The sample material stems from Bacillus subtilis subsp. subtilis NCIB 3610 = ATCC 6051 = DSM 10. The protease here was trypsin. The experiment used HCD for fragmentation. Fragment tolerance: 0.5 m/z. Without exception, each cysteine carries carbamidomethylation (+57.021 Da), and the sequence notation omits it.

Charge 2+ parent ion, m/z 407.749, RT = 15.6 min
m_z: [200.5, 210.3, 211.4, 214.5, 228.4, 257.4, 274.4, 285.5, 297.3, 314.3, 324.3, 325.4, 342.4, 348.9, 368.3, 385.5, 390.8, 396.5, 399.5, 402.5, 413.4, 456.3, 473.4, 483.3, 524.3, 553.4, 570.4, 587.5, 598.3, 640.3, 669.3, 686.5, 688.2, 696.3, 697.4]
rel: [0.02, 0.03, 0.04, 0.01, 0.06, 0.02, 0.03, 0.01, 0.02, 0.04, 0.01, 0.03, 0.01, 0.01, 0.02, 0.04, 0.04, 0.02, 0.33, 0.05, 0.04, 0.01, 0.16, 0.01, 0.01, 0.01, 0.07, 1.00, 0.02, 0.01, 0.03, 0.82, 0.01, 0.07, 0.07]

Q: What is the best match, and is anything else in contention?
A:
1. KVNAQVR [0.99]

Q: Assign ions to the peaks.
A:
ion	m/z
y2	274.4
y3	402.5
y4	473.4
y5	587.5
y6	686.5
b4	413.4
y5-NH3	570.4
b2-H2O	210.3
b3-NH3	325.4
a3	314.3

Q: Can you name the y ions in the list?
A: y2, y3, y4, y5 and y6.

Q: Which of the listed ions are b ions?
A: b4.

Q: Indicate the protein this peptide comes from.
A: Pyridoxal 5'-phosphate synthase subunit PdxS (pdxS, P37527), residues 166 to 172.